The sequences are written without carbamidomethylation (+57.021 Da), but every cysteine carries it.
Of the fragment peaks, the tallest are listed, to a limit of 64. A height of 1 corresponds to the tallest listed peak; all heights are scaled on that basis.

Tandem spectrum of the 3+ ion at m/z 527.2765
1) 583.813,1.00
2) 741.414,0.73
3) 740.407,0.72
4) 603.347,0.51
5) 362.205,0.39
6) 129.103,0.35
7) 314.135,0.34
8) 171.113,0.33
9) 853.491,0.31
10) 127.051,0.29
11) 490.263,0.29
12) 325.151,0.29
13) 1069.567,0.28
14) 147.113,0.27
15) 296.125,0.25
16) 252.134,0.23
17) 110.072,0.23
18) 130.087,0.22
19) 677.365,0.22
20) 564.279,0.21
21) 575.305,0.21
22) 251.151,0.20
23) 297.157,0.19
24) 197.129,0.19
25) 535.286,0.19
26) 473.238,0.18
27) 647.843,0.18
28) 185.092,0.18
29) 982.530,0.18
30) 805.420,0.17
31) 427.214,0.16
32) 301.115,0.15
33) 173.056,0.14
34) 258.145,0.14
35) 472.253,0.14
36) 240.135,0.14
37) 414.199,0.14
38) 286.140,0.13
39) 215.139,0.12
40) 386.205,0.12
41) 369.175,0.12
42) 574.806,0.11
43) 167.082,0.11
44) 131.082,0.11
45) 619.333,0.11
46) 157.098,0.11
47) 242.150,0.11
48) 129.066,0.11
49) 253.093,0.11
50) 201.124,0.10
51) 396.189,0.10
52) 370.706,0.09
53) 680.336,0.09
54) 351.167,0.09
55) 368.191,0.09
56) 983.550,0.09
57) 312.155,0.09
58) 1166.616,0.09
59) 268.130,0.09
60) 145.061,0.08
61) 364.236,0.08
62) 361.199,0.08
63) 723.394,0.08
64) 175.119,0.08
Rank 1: GDLGAPSELHLQSQK
Match confidence: 0.99
Modified residues: none | Precursor mass error: +4.7 ppm | Matched intensity: 73% | Source protein: Interleukin-27 receptor subunit alpha (IL27RA, Q6UWB1) | Residues: 58-72 | Stretches of unproven order: G1-D2, S13-Q14
Peak annotations:
110.072,immonium H
129.066,internal-GA
129.103,y1-H2O
130.087,y1-NH3
145.061,a2
147.113,y1
157.098,internal-PS-CO
167.082,internal-PS-H2O
171.113,internal-LG
173.056,b2
185.092,internal-PS
242.150,internal-LQ
251.151,internal-LH
258.145,a3
268.130,b3-H2O
286.140,b3
296.125,internal-PSE-H2O
314.135,internal-PSE
325.151,b4-H2O
362.205,y3
364.236,internal-LHL
370.706,y6^2+
386.205,a5
396.189,b5-H2O
414.199,b5
472.253,y4-H2O
473.238,y4-NH3
490.263,y4
535.286,y9^2+
564.279,internal-PSELH
574.806,y10-H2O^2+
575.305,y10-NH3^2+
583.813,y10^2+
603.347,y5
619.333,y11^2+
647.843,y12^2+
677.365,internal-PSELHL
740.407,y6
853.491,y7
982.530,y8
1069.567,y9
1166.616,y10

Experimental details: The sample was prepared from Homo sapiens. Which fragmentation method? HCD.